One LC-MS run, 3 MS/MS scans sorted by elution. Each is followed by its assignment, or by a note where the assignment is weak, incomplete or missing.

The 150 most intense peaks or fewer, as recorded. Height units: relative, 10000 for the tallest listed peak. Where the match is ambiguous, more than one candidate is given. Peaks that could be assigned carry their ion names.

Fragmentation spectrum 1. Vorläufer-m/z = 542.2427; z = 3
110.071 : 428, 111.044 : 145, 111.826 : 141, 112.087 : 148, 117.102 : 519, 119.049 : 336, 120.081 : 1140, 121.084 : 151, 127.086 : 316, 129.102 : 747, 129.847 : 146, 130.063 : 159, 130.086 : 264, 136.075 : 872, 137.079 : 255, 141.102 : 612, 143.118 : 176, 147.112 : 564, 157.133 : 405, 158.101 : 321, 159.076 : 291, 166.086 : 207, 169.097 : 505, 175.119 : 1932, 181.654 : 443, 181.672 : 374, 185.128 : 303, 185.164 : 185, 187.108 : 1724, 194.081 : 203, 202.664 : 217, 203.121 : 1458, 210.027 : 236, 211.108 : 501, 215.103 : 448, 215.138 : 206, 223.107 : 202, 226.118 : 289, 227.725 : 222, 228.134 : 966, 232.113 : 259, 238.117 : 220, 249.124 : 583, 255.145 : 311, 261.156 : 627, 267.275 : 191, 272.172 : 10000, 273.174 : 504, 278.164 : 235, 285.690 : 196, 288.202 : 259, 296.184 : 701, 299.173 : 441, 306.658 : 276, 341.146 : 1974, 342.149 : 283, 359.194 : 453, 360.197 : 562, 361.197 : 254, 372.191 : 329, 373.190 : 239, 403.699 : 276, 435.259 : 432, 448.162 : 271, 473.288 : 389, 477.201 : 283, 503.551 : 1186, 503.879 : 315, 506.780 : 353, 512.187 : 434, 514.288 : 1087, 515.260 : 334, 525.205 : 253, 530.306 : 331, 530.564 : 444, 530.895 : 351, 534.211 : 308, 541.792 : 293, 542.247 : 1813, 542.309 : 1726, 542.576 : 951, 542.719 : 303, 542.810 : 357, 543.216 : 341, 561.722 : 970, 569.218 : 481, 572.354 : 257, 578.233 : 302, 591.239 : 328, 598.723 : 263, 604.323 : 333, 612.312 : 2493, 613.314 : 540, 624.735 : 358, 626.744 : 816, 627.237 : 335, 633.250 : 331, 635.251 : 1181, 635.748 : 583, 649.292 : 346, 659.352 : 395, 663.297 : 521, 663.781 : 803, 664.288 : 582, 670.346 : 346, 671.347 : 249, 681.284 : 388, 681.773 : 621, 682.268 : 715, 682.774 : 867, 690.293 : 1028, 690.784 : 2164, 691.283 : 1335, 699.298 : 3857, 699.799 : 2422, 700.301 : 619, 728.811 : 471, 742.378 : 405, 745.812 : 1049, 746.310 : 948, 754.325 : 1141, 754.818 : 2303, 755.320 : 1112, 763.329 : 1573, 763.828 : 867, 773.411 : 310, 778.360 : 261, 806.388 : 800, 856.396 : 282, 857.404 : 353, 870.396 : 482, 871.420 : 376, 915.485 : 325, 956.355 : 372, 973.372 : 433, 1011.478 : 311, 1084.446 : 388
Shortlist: no confident match

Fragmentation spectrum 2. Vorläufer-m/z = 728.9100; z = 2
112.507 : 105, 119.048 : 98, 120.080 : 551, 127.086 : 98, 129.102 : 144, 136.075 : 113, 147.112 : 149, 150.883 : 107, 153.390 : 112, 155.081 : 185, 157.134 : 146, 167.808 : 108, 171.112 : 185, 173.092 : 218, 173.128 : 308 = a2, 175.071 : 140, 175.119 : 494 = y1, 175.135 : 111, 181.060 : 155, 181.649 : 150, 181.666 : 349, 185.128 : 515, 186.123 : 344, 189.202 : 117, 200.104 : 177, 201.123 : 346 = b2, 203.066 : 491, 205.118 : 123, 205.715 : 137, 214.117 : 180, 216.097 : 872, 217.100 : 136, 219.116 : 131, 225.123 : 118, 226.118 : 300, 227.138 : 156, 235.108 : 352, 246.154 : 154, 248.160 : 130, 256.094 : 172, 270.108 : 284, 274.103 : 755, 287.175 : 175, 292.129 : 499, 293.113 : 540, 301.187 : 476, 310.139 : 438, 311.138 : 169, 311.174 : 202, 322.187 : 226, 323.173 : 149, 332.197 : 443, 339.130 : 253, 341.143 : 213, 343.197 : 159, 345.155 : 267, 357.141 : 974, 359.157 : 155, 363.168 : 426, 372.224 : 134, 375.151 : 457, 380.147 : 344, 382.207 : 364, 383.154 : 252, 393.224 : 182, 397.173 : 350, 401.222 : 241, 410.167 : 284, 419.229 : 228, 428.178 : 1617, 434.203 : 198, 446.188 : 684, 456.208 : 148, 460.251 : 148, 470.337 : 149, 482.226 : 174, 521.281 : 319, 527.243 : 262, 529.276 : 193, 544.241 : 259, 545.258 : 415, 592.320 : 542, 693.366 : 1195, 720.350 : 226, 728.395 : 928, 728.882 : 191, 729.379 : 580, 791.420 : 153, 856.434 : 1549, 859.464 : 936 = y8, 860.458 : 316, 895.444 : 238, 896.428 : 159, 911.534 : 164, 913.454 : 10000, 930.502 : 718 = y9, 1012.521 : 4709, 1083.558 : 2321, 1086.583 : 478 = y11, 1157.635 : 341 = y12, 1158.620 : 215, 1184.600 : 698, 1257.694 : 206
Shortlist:
  TVVAGVAPNALTSTR | toss-up, 45%
Probably co-isolated: SDATAVGYTAQAFR, 2+, precursor 729.35. Ions: 203.066: b2 | 274.103: b3 | 322.187: y2 | 375.151: b4 | 393.224: y3 | 446.188: b5 | 521.281: y4 | 545.258: b6 | 592.320: y5 | 693.366: y6 | 856.434: y7 | 913.454: y8 | 1012.521: y9 | 1083.558: y10 | 1184.600: y11

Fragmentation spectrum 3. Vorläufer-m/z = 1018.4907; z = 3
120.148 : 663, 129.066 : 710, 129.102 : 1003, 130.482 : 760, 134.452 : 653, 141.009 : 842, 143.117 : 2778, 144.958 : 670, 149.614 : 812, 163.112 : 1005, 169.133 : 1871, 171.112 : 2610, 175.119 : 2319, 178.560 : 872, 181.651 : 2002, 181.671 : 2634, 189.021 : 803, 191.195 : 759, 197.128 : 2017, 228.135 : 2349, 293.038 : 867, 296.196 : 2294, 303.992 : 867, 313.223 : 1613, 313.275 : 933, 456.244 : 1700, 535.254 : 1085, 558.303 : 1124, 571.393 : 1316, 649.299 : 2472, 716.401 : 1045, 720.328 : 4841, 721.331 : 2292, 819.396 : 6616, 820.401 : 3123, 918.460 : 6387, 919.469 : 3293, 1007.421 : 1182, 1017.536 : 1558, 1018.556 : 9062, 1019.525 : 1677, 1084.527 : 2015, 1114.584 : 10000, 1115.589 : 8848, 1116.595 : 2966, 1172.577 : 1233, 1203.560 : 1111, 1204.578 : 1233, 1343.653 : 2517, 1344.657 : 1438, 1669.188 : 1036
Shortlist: unidentified

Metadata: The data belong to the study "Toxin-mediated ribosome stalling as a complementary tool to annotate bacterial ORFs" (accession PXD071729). The sample material stems from Mycobacterium tuberculosis H37Rv. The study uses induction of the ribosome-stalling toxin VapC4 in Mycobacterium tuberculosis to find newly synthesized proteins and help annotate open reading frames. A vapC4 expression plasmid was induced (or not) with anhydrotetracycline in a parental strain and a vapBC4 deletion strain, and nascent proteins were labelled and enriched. Protein digestion was performed with trypsin. Measured on Orbitrap Eclipse.